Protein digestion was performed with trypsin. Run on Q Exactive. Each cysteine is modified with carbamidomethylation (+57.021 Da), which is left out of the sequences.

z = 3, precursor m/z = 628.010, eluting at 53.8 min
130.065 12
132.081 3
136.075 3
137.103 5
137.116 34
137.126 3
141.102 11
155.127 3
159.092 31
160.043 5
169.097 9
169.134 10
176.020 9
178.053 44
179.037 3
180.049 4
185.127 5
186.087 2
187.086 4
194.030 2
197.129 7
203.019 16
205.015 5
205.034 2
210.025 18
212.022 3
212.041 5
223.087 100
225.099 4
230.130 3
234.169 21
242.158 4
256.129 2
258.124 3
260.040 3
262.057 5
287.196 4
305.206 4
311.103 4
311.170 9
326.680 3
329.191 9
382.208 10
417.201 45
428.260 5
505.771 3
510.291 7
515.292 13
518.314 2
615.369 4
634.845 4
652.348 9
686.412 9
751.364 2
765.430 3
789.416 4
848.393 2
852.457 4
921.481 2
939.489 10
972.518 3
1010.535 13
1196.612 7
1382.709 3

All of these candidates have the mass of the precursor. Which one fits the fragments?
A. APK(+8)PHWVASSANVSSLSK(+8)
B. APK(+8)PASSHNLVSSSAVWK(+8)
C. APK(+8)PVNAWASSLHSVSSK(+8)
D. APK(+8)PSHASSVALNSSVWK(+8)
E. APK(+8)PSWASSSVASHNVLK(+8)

C
The matched b and y ions number 5 for A, 4 for B, 18 for C, 5 for D and 4 for E.

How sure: 0.99
Interpreted peaks:
137.116 → y1-H2O
141.102 → a2
155.127 → y1
159.092 → Imm-W
169.097 → b2
242.158 → y2
287.196 → b3-H2O
305.206 → b3
311.170 → internal PVN
326.680 → y6 2+
329.191 → y3
382.208 → internal PVNA
428.260 → y4
505.771 → y10 2+
515.292 → y5
615.369 → b6
652.348 → y6
686.412 → b7
765.430 → y7
789.416 → y15 2+
852.457 → y8
921.481 → y9-H2O
939.489 → y9
1010.535 → y10
1196.612 → y11